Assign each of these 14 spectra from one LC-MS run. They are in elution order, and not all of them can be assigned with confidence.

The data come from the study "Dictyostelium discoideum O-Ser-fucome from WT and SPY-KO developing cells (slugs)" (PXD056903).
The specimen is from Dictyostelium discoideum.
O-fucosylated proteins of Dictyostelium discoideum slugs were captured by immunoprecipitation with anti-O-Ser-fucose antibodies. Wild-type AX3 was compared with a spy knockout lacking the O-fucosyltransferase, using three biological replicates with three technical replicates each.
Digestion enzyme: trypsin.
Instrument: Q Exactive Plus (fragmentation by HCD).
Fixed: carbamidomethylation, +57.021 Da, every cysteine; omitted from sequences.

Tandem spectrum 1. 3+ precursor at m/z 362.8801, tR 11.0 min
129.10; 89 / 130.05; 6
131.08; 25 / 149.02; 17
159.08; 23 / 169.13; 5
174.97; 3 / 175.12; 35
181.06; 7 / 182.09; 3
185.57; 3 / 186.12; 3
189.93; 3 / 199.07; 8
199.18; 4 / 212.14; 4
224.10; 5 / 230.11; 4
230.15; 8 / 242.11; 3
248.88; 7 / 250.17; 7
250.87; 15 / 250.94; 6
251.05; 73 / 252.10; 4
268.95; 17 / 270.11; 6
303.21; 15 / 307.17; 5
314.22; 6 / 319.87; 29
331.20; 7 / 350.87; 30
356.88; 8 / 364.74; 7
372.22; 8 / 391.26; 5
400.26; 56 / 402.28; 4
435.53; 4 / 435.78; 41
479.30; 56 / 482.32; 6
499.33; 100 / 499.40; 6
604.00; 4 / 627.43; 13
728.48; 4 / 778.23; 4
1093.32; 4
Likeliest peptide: [Acetyl]-SSAATKPVKR
Reliability: secure, 99%
Modifications: acetylation on the N-terminus | Elemental formula: C46H83N15O15
Peak assignments:
m/z 175.12: y1+
m/z 303.21: y2+
m/z 402.28: y3+
m/z 499.33: y4+
m/z 250.17: y4++
m/z 627.43: y5+
m/z 314.22: y5++
m/z 728.48: y6+
m/z 364.74: y6++
m/z 400.26: y7++
m/z 435.78: y8++
m/z 479.30: y9++
m/z 319.87: y9+++
m/z 130.05: b1+
m/z 482.32: y4-NH3+
m/z 391.26: y7-H2O++
m/z 199.07: b2-H2O+
m/z 270.11: b3-H2O+
m/z 356.88: precursor-H2O+++
m/z 131.08: SA-CO internal
m/z 159.08: SA internal
m/z 212.14: TK-H2O internal
m/z 230.11: SAA internal
m/z 230.15: TK internal
m/z 372.22: AATK internal

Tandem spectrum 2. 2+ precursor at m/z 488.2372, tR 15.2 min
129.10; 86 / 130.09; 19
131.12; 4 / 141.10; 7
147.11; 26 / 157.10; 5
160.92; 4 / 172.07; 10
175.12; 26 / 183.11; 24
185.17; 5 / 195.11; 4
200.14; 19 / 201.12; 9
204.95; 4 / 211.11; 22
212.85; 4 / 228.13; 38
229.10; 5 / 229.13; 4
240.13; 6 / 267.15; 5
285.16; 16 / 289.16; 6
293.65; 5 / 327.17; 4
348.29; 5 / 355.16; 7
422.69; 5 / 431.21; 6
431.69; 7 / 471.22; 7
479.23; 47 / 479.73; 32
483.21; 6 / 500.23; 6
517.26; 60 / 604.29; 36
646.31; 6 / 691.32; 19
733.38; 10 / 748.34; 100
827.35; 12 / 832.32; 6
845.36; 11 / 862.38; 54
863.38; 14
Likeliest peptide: INGSSPMNR
Reliability: secure, 99%
Modifications: none | Elemental formula: C38H66N14O14S
Peak assignments:
m/z 175.12: y1+
m/z 289.16: y2+
m/z 517.26: y4+
m/z 604.29: y5+
m/z 691.32: y6+
m/z 748.34: y7+
m/z 862.38: y8+
m/z 431.69: y8++
m/z 228.13: b2+
m/z 285.16: b3+
m/z 500.23: y4-NH3+
m/z 293.65: y5-H2O++
m/z 845.36: y8-NH3+
m/z 422.69: y8-H2O++
m/z 211.11: b2-NH3+
m/z 267.15: b3-H2O+
m/z 355.16: b4-NH3+
m/z 200.14: a2+
m/z 479.23: precursor-H2O++
m/z 479.73: precursor-NH3++
m/z 172.07: NG internal
m/z 229.10: PM internal

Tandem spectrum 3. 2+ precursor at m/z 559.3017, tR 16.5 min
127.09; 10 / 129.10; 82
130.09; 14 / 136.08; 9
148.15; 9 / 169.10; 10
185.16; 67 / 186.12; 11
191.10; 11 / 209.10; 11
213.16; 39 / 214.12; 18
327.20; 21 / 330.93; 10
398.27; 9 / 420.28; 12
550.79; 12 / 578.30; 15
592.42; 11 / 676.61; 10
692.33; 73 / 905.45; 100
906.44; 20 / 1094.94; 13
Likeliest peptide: IVNVNSSTQR
Reliability: probable, 90%
Modifications: none | Elemental formula: C45H80N16O17
Peak assignments:
m/z 578.30: y5+
m/z 692.33: y6+
m/z 905.45: y8+
m/z 213.16: b2+
m/z 327.20: b3+
m/z 185.16: a2+
m/z 550.79: precursor-NH3++
m/z 186.12: VN-CO internal
m/z 214.12: VN internal

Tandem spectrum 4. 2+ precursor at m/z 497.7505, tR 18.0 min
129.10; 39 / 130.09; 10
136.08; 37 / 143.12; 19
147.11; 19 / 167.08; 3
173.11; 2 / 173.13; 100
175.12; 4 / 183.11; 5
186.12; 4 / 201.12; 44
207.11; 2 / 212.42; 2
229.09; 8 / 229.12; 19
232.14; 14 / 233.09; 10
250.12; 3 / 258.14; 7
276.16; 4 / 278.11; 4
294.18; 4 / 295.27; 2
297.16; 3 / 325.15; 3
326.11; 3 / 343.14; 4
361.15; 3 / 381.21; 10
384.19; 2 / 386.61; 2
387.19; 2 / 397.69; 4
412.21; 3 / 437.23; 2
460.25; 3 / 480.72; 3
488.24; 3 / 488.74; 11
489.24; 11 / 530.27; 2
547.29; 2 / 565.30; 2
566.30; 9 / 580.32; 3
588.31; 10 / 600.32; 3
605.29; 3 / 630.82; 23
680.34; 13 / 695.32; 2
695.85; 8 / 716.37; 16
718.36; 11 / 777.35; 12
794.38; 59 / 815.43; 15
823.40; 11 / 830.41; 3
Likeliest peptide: SLNNNASFK
Reliability: secure, 99%
Modifications: none | Elemental formula: C42H67N13O15
Peak assignments:
m/z 147.11: y1+
m/z 294.18: y2+
m/z 381.21: y3+
m/z 566.30: y5+
m/z 680.34: y6+
m/z 794.38: y7+
m/z 397.69: y7++
m/z 201.12: b2+
m/z 129.10: y1-H2O+
m/z 130.09: y1-NH3+
m/z 777.35: y7-NH3+
m/z 183.11: b2-H2O+
m/z 297.16: b3-H2O+
m/z 173.13: a2+
m/z 489.24: precursor-NH3++
m/z 229.09: NN internal
m/z 343.14: NNN internal

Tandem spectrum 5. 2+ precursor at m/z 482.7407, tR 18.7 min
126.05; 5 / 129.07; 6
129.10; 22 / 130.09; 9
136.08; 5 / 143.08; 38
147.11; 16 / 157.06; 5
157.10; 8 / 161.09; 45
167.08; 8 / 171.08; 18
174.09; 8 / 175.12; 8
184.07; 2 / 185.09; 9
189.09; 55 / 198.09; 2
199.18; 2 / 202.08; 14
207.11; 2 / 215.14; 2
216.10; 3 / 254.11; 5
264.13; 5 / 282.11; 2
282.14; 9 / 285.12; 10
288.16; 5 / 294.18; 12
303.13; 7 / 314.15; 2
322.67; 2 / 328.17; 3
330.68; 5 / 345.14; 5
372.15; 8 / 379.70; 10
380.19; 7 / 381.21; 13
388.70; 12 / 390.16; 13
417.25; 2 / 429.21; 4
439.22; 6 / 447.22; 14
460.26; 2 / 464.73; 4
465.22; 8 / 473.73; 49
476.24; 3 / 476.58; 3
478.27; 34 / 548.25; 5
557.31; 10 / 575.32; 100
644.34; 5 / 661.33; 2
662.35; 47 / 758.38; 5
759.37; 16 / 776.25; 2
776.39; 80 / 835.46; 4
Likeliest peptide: STNSPPSFK
Reliability: secure, 99%
Modifications: none | Elemental formula: C42H65N11O15
Peak assignments:
m/z 147.11: y1+
m/z 294.18: y2+
m/z 381.21: y3+
m/z 478.27: y4+
m/z 575.32: y5+
m/z 288.16: y5++
m/z 662.35: y6+
m/z 776.39: y7+
m/z 388.70: y7++
m/z 439.22: y8++
m/z 189.09: b2+
m/z 303.13: b3+
m/z 390.16: b4+
m/z 129.10: y1-H2O+
m/z 130.09: y1-NH3+
m/z 460.26: y4-H2O+
m/z 557.31: y5-H2O+
m/z 644.34: y6-H2O+
m/z 322.67: y6-H2O++
m/z 758.38: y7-H2O+
m/z 759.37: y7-NH3+
m/z 379.70: y7-H2O++
m/z 380.19: y7-NH3++
m/z 171.08: b2-H2O+
m/z 285.12: b3-H2O+
m/z 372.15: b4-H2O+
m/z 161.09: a2+
m/z 473.73: precursor-H2O++
m/z 157.10: SP-CO internal
m/z 167.08: SP-H2O internal
m/z 174.09: NS-CO internal
m/z 184.07: NS-H2O internal
m/z 185.09: SP internal
m/z 198.09: TN-H2O internal
m/z 202.08: NS internal
m/z 216.10: TN internal
m/z 264.13: SPP-H2O internal
m/z 282.14: SPP internal
m/z 429.21: PPSF internal

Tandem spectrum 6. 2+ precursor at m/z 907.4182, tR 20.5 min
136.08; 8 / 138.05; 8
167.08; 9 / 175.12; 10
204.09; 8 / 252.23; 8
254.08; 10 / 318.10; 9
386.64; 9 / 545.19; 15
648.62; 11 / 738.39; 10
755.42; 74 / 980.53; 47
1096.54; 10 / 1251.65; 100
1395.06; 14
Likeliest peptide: SDDSSAPSSPQPQQNIR
Reliability: probable, 90%
Modifications: none | Elemental formula: C72H116N24O31
Peak assignments:
m/z 175.12: y1+
m/z 755.42: y6+
m/z 980.53: y8+
m/z 1251.65: y11+
m/z 318.10: b3+
m/z 738.39: y6-NH3+
m/z 545.19: b6-H2O+

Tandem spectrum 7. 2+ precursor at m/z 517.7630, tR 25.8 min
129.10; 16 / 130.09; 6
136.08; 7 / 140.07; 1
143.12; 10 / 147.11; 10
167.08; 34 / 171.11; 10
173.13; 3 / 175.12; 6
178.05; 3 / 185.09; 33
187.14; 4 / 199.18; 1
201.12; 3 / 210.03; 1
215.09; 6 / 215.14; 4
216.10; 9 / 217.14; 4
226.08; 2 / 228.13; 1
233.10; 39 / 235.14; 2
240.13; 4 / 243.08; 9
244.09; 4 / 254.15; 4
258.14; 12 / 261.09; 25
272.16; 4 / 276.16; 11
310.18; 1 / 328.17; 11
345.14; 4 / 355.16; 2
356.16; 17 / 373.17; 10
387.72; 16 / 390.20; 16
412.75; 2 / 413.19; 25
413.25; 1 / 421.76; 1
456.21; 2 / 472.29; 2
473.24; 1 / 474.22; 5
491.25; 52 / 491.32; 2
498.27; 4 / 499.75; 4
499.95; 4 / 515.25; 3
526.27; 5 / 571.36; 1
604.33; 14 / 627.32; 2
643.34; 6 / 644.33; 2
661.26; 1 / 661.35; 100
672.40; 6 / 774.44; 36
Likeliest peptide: EMIGLTNEK
Reliability: secure, 99%
Modifications: none | Elemental formula: C43H75N11O16S
Peak assignments:
m/z 147.11: y1+
m/z 276.16: y2+
m/z 390.20: y3+
m/z 491.25: y4+
m/z 604.33: y5+
m/z 661.35: y6+
m/z 774.44: y7+
m/z 387.72: y7++
m/z 261.09: b2+
m/z 129.10: y1-H2O+
m/z 130.09: y1-NH3+
m/z 258.14: y2-H2O+
m/z 373.17: y3-NH3+
m/z 473.24: y4-H2O+
m/z 474.22: y4-NH3+
m/z 643.34: y6-H2O+
m/z 243.08: b2-H2O+
m/z 356.16: b3-H2O+
m/z 413.19: b4-H2O+
m/z 526.27: b5-H2O+
m/z 627.32: b6-H2O+
m/z 233.10: a2+
m/z 143.12: IG-CO internal
m/z 171.11: IG internal
m/z 187.14: LT-CO internal
m/z 215.14: LT internal
m/z 216.10: TN internal
m/z 226.08: NE-H2O internal
m/z 244.09: NE internal
m/z 254.15: GLT-H2O internal
m/z 272.16: GLT internal
m/z 345.14: TNE internal

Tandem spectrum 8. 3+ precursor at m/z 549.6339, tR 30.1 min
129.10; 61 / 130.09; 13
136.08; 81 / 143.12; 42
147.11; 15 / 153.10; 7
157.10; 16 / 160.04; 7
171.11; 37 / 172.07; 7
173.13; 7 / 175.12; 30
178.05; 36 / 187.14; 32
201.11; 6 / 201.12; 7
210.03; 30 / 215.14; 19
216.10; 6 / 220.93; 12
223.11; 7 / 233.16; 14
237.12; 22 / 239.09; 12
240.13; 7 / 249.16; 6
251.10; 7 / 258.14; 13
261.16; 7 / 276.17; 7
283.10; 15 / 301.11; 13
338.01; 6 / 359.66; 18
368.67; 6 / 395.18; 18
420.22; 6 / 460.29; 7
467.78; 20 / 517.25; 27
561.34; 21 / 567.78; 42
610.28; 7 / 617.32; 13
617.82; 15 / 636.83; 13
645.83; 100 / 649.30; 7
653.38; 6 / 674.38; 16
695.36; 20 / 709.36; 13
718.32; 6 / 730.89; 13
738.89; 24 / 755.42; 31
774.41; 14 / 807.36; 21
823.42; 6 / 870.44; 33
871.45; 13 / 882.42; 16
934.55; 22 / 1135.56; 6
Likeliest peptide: VAEGNIEPAIHNALAK
Reliability: probable, 90%
Modifications: none | Elemental formula: C72H119N21O23
Peak assignments:
m/z 147.11: y1+
m/z 653.38: y6+
m/z 934.55: y9+
m/z 467.78: y9++
m/z 674.38: y13++
m/z 738.89: y14++
m/z 774.41: y15++
m/z 171.11: b2+
m/z 129.10: y1-H2O+
m/z 130.09: y1-NH3+
m/z 201.12: y2-NH3+
m/z 153.10: b2-H2O+
m/z 143.12: a2+
Apparently also in the isolation window: YSQGNVSAVGVTYDGHTALTR, charge 4, m/z 549.77; its peaks: y1+ 175.12, b2+ 251.10, y2+ 276.17, y4+ 460.29, y5+ 561.34, y7+ 755.42, b8+ 807.36

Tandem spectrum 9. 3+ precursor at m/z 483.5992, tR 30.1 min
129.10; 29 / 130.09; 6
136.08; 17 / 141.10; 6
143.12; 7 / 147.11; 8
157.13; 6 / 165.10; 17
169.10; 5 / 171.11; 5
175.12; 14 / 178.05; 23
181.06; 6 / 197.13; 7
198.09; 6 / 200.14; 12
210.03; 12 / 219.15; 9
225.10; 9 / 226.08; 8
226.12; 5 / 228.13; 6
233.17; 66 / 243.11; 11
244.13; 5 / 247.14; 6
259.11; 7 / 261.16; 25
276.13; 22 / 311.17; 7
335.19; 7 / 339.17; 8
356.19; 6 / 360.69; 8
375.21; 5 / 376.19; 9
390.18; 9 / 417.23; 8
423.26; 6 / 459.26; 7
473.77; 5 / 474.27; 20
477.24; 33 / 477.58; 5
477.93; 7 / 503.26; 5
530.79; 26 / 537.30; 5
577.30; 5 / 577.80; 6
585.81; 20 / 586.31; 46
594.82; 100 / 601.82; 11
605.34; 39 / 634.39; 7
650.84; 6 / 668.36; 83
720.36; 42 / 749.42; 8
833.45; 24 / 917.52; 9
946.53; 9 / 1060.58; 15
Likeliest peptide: IFQNLLDKTNSR
Reliability: secure, 99%
Modifications: none | Elemental formula: C63H105N19O20
Peak assignments:
m/z 175.12: y1+
m/z 376.19: y3+
m/z 477.24: y4+
m/z 605.34: y5+
m/z 720.36: y6+
m/z 360.69: y6++
m/z 833.45: y7+
m/z 417.23: y7++
m/z 946.53: y8+
m/z 473.77: y8++
m/z 1060.58: y9+
m/z 530.79: y9++
m/z 594.82: y10++
m/z 668.36: y11++
m/z 261.16: b2+
m/z 503.26: b4+
m/z 537.30: b9++
m/z 586.31: y10-NH3++
m/z 585.81: b10-NH3++
m/z 233.17: a2+
m/z 477.93: precursor-NH3+++
m/z 200.14: NL-CO internal
m/z 228.13: NL internal
m/z 243.11: QN internal
m/z 244.13: DK internal
m/z 276.13: FQ internal
m/z 356.19: QNL internal
m/z 390.18: FQN internal

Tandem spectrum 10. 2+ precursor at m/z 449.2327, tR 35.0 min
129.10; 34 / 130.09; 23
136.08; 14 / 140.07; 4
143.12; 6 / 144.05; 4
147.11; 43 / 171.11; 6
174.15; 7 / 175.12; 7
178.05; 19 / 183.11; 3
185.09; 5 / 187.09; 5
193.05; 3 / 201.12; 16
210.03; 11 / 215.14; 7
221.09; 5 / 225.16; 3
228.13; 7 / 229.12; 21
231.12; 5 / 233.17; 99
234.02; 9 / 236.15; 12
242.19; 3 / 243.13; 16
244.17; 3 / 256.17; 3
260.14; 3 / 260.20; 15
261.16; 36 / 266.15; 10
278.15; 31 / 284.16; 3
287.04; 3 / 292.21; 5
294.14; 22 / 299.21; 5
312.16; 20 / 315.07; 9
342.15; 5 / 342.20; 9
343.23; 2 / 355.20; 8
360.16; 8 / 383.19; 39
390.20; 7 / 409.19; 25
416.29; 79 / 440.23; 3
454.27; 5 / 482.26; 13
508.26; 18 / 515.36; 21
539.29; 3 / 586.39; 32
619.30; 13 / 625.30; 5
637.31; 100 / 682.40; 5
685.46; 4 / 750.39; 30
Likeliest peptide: FLEVMMK
Reliability: secure, 99%
Modifications: none | Elemental formula: C41H68N8O10S2
Peak assignments:
m/z 147.11: y1+
m/z 278.15: y2+
m/z 409.19: y3+
m/z 508.26: y4+
m/z 637.31: y5+
m/z 750.39: y6+
m/z 261.16: b2+
m/z 390.20: b3+
m/z 129.10: y1-H2O+
m/z 130.09: y1-NH3+
m/z 260.14: y2-H2O+
m/z 619.30: y5-H2O+
m/z 233.17: a2+
m/z 201.12: EV-CO internal
m/z 215.14: LE-CO internal
m/z 229.12: EV internal
m/z 231.12: VM internal
m/z 243.13: LE internal
m/z 342.15: EVM-H2O internal
m/z 342.20: LEV internal
m/z 360.16: EVM internal

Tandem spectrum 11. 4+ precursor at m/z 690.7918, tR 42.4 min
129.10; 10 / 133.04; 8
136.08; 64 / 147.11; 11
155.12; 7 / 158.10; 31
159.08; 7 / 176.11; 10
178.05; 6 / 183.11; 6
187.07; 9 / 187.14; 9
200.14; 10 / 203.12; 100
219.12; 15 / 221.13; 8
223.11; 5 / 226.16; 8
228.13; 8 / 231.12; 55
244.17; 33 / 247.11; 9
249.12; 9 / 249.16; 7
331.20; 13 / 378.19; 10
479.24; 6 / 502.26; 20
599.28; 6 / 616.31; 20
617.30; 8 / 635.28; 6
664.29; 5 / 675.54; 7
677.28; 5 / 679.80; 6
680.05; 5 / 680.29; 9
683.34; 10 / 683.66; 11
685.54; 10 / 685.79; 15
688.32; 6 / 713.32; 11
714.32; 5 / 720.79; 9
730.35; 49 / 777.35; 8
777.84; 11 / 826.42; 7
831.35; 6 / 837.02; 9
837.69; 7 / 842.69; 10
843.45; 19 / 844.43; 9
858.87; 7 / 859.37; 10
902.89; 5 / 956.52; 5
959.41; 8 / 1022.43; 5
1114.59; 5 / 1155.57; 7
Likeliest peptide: no reliable match

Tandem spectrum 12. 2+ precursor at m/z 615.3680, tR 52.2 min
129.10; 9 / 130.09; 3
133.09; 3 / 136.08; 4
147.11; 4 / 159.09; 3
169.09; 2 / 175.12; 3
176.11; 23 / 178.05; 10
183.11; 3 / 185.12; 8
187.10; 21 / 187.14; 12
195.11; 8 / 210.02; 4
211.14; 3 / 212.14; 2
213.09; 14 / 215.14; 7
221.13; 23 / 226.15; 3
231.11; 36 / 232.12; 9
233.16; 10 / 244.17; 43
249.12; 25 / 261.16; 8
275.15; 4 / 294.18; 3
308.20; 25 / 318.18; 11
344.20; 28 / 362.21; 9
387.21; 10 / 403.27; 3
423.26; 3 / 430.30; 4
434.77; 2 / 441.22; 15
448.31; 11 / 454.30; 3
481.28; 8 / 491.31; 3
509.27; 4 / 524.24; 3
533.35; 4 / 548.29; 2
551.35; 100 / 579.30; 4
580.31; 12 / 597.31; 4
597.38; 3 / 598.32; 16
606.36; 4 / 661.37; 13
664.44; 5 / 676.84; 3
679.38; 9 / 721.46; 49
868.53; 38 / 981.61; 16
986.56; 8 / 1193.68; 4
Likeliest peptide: FTLFGLPPLPK
Reliability: secure, 99%
Modifications: none | Elemental formula: C63H96N12O13
Peak assignments:
m/z 147.11: y1+
m/z 244.17: y2+
m/z 454.30: y4+
m/z 551.35: y5+
m/z 664.44: y6+
m/z 721.46: y7+
m/z 868.53: y8+
m/z 434.77: y8++
m/z 981.61: y9+
m/z 491.31: y9++
m/z 249.12: b2+
m/z 362.21: b3+
m/z 509.27: b4+
m/z 679.38: b6+
m/z 986.56: b9+
m/z 129.10: y1-H2O+
m/z 130.09: y1-NH3+
m/z 226.15: y2-H2O+
m/z 231.11: b2-H2O+
m/z 344.20: b3-H2O+
m/z 548.29: b5-H2O+
m/z 661.37: b6-H2O+
m/z 221.13: a2+
m/z 481.28: a4+
m/z 606.36: precursor-H2O++
m/z 187.14: TL-CO internal
m/z 195.11: PP internal
m/z 211.14: LP internal
m/z 215.14: TL internal
m/z 233.16: LF-CO internal
m/z 261.16: LF internal
m/z 308.20: LPP internal
m/z 318.18: LFG internal

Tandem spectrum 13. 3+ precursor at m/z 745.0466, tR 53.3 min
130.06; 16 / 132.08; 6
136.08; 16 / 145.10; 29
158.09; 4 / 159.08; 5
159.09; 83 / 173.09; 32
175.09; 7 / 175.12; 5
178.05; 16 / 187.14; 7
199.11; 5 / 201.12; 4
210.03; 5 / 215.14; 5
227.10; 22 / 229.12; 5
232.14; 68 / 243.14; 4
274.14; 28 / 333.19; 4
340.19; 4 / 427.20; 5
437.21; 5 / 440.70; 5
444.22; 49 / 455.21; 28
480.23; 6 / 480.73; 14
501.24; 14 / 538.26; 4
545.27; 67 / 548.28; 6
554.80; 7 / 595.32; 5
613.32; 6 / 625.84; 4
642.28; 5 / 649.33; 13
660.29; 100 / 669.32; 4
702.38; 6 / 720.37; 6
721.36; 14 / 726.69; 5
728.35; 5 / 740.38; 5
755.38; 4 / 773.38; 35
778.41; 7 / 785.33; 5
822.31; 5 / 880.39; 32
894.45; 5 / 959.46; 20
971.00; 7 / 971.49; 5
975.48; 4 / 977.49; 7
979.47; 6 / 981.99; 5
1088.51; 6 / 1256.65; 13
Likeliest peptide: no peptide assigned

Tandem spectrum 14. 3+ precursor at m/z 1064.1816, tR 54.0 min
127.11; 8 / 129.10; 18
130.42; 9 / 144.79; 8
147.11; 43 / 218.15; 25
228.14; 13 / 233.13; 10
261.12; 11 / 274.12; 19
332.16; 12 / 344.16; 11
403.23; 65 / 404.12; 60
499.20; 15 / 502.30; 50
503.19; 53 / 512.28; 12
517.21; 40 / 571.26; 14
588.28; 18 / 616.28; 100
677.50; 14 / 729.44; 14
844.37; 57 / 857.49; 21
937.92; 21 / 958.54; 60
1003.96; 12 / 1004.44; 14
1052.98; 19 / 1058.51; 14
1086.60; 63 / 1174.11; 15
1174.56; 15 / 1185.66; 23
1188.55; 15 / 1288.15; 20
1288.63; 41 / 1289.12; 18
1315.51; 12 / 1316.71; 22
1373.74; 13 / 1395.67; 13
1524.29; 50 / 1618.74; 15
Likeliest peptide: ICGADVPMPYASNLENAAMVQTQNIVNAAK
Reliability: secure, 99%
Modifications: only the fixed ones | Elemental formula: C135H220N38O45S3
Peak assignments:
m/z 147.11: y1+
m/z 218.15: y2+
m/z 403.23: y4+
m/z 502.30: y5+
m/z 729.44: y7+
m/z 857.49: y8+
m/z 958.54: y9+
m/z 1086.60: y10+
m/z 1185.66: y11+
m/z 1316.71: y12+
m/z 1174.11: y22++
m/z 1288.15: y24++
m/z 274.12: b2+
m/z 517.21: b5+
m/z 616.28: b6+
m/z 844.37: b8+
m/z 1618.74: b15+
m/z 129.10: y1-H2O+
m/z 499.20: b5-H2O+
m/z 588.28: a6+
m/z 1058.51: precursor-NH3+++
m/z 228.14: NL internal
m/z 233.13: PY-CO internal
m/z 261.12: PY internal
m/z 332.16: PYA internal
m/z 344.16: TQN internal
m/z 404.12: CGAD internal